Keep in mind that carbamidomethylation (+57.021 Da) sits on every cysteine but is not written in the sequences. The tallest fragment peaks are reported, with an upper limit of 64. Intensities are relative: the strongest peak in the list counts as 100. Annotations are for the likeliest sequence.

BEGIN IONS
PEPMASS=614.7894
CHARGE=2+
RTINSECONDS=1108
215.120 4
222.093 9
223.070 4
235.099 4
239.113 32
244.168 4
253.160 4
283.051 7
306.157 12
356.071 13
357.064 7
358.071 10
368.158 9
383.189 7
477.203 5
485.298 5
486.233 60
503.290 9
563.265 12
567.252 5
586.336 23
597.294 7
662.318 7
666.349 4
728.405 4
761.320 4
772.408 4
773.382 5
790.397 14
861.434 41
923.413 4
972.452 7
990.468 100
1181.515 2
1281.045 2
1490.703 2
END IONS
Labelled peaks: 306.16 is y(2), 563.27 is y(4), 662.32 is y(5), 790.40 is y(6), 861.43 is y(7), 990.47 is y(8), 239.11 is b(2), 368.16 is b(3), 567.25 is b(5), 923.41 is b(8), 972.45 is y(8)-H2O
Candidate: THEAQVQEMR (99%)
Modifications: none | Error: -1.9 ppm | Intensity explained: 54% | Backbone bonds with an ion: 6 of 9 | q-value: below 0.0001

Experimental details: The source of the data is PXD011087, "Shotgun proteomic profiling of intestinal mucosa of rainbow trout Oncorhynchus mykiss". The origin of the sample is Oncorhynchus mykiss. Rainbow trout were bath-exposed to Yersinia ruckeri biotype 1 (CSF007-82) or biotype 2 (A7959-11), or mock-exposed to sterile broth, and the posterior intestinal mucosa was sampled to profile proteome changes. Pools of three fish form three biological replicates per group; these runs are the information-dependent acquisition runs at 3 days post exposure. Recorded for this sample: material: posterior intestinal mucosa; treatment: Yersinia ruckeri biotype 2 (A7959-11) bath exposure; time: 3 days post exposure; extract: FASP tryptic digest. Protein digestion was performed with trypsin. MS instrument: TripleTOF 5600.